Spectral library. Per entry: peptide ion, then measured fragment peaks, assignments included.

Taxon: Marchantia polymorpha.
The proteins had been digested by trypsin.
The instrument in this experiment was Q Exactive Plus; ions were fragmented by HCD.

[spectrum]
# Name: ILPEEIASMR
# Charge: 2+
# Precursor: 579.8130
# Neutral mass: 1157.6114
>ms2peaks
101.07  18
102.06  16 = imm E
103.61  31
120.08  79
129.10  39
130.09  12
136.08  21
143.12  38
147.11  26
171.11  34
175.12  61 = y1
199.11  170 = int PE-CO
199.18  351 = a2
201.12  15
227.10  224 = int PE
227.17  118 = b2
228.13  21
260.20  14
306.16  13 = y2
356.14  138 = int PEE
393.19  49 = y3
441.23  20
457.72  73 = y8-H2O²⁺
464.23  153 = y4
466.73  999 = y8²⁺
469.23  41 = int LPEE
499.27  12
523.26  37 = y9²⁺
540.26  23 = int PEEIA
554.34  15
577.31  131 = y5
688.34  18 = y6-H2O
706.35  378 = y6
817.38  26 = y7-H2O
835.39  252 = y7
845.37  13
932.45  629 = y8
996.54  14
997.54  15
1045.54  13 = y9
Chance of being right: 0.99

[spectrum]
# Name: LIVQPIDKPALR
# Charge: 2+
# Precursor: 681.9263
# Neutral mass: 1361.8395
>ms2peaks
101.06  55
101.07  65 = imm Q
110.07  74
117.10  75
120.08  150
129.10  151
136.08  286
147.11  65
175.12  100 = y1
199.18  460 = a2
201.12  65
214.12  79
227.17  678 = b2
228.13  251 = int VQ
283.14  73
301.15  69
326.24  157 = b3
341.22  56 = int IVQ
455.28  350 = y8²⁺
456.29  149 = y4
510.30  172 = y9-H2O²⁺
510.80  308 = y9-NH3²⁺
519.31  55 = y9²⁺
529.27  66
568.84  115 = y10²⁺
584.39  262 = y5
699.41  58 = y6
703.34  109
796.46  59
802.40  53
824.47  162
843.48  54
889.43  77
909.55  999 = y8
959.52  57
987.53  98
1020.59  73
1037.61  139 = y9
1057.53  136
1136.68  164 = y10
Chance of being right: 0.99

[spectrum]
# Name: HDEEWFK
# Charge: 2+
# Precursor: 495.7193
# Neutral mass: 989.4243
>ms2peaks
101.07  60
110.07  999 = imm H
120.08  696 = imm F
129.10  401 = y1-H2O
130.07  107
130.09  355 = y1-NH3
138.07  52
147.11  475 = y1
159.09  192 = imm W
175.12  65
181.11  41
200.62  27
240.13  33
253.09  314 = b2
276.17  48 = y2-H2O
294.18  273 = y2
303.18  37
335.13  58
339.20  27
364.13  54 = b3-H2O
374.12  124 = int DEE
382.13  105 = b3
400.23  242
480.26  70 = y3
487.22  35
493.17  34 = b4-H2O
511.18  391 = b4
560.20  49 = int DEEW
599.32  34
609.30  26 = y4
653.26  55
669.26  170 = a5
679.25  31 = b5-H2O
697.26  354 = b5
715.27  50
738.34  103 = y5
816.33  62 = a6
844.32  112 = b6
853.37  283 = y6
876.50  28
Chance of being right: 0.99

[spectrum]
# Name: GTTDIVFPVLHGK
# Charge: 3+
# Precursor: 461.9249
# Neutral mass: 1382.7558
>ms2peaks
110.07  92 = imm H
113.07  125
120.08  999 = imm F
129.10  56 = y1-H2O
131.08  217 = a2
141.07  50 = b2-H2O
159.08  175 = b2
169.13  64 = int PV-CO
185.16  68 = int IV-CO
191.12  76
195.09  38 = int HG
197.13  42 = int PV
201.12  103 = int DI-CO
204.13  70 = y2
213.16  56 = int IV
217.08  122 = int TD
219.15  94
229.12  92 = int DI
242.11  65 = b3-H2O
251.15  60 = int LH
325.70  331 = y6²⁺
328.19  43 = int DIV
330.16  126 = int TDI
341.19  255 = y3
357.14  42 = b4-H2O
359.03  82
399.24  53 = y7²⁺
429.09  54
447.27  61 = int PVLH
452.21  58
454.28  207 = y4
470.22  45 = b5-H2O
551.28  106
553.35  120 = y5
569.29  54 = b6-H2O
650.40  591 = y6
698.35  60
705.43  70
797.47  195 = y7
896.53  95 = y8
Chance of being right: 0.99